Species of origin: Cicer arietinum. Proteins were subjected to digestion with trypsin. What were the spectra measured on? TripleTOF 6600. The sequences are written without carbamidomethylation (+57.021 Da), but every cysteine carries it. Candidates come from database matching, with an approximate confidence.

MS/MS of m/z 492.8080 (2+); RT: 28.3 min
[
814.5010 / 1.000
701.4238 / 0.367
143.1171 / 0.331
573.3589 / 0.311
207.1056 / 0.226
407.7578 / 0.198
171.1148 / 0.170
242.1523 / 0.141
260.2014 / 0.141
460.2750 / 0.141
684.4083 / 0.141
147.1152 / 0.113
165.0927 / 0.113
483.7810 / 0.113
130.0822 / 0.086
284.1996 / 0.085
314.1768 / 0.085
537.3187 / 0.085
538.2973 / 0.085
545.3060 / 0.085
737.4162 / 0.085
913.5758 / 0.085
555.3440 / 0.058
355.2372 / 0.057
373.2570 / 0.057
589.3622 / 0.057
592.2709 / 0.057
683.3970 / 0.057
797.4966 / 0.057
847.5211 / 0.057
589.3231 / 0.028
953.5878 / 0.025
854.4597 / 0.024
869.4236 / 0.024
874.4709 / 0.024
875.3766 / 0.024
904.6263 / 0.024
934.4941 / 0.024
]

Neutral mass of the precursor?
983.601 Da [(m/z − 1.00728) × 2].

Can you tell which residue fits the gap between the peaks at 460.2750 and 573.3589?
The spacing of 113.0839 matches leucine or isoleucine (L/I), whose residue mass is 113.0841.

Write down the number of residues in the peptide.
It contains 9 residues.

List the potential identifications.
AVLQLAEIK (confidence 0.99)

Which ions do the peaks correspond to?
143.1171 -> a2, 147.1152 -> y1, 171.1148 -> b2, 242.1523 -> int(LQ), 260.2014 -> y2, 284.1996 -> b3, 355.2372 -> int(LQL), 407.7578 -> y7²⁺, 460.2750 -> y4, 555.3440 -> y5-H2O, 573.3589 -> y5, 683.3970 -> y6-H2O, 684.4083 -> y6-NH3, 701.4238 -> y6, 797.4966 -> y7-NH3, 814.5010 -> y7, 913.5758 -> y8